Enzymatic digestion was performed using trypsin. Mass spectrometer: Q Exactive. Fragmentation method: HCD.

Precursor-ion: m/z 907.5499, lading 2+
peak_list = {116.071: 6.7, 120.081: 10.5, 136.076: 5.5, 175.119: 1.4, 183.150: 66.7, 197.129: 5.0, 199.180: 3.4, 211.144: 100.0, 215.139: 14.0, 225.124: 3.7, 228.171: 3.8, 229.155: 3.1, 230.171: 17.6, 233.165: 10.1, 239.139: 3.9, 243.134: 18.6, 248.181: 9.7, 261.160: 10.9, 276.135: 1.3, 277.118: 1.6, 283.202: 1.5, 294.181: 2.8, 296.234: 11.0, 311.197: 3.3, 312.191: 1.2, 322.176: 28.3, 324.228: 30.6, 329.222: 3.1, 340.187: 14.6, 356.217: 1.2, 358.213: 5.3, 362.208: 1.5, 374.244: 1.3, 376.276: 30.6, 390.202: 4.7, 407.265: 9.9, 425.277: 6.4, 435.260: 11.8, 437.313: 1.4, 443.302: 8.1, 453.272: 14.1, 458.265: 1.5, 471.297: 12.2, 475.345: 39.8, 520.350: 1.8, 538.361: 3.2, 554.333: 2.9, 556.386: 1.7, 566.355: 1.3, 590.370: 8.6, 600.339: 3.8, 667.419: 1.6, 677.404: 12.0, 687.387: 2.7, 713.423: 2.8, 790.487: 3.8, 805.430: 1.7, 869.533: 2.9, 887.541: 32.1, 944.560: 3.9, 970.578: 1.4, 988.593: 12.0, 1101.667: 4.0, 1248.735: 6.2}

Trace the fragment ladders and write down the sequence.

The precursor sits at m/z 907.5499 with charge 2+, so the neutral mass is 1813.085 Da.

y ions: C-terminus first, starting mass water plus a proton (19.018):
y1 376.276: +357.258 = K(+229.16)
y2 475.345: +99.069 = V
y3 590.370: +115.025 = D
y4 677.404: +87.034 = S
y5 790.487: +113.083 = L/I
y6 887.541: +97.054 = P
y7 988.593: +101.052 = T
y8 1101.667: +113.074 = L/I
y9 1248.735: +147.068 = F
Remaining mass between the last y ion and MH+: 565.36 = a stretch of undetermined residues

Reading from the N-terminal end, the b series starts at a proton (1.007):
b2 243.134: +242.127 = a gap that could be E + L/I
b3 340.187: +97.053 = P
b4 453.272: +113.085 = L/I
b5 566.355: +113.083 = L/I
b6 713.423: +147.068 = F

Putting the steps together: [gap 242.127]PLLFLTPLSDVK(tmt). This is not a full sequence. I and L are not distinguished.

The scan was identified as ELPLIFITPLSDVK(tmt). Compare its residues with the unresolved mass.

242.127 = EL (calculated 242.127)
Total: 1813.080 Da calculated, 1813.085 Da from the precursor.

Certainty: secure, 99%
Ions assigned: 120.081 immonium F | 183.150 int. LP-CO | 211.144 int. LP | 215.139 a2 | 225.124 b2-H2O | 230.171 whole tag | 233.165 int. IF-CO | 243.134 b2 | 261.160 int. IF | 312.191 a3 | 322.176 b3-H2O | 324.228 int. LPL | 340.187 b3 | 362.208 int. FIT | 374.244 int. LIF | 376.276 y1 | 425.277 a4 | 435.260 b4-H2O | 437.313 int. LPLI | 453.272 b4 | 471.297 int. PLIF | 475.345 y2 | 538.361 a5 | 566.355 b5 | 590.370 y3 | 677.404 y4 | 713.423 b6 | 790.487 y5 | 869.533 y6-H2O | 887.541 y6 | 970.578 y7-H2O | 988.593 y7 | 1101.667 y8 | 1248.735 y9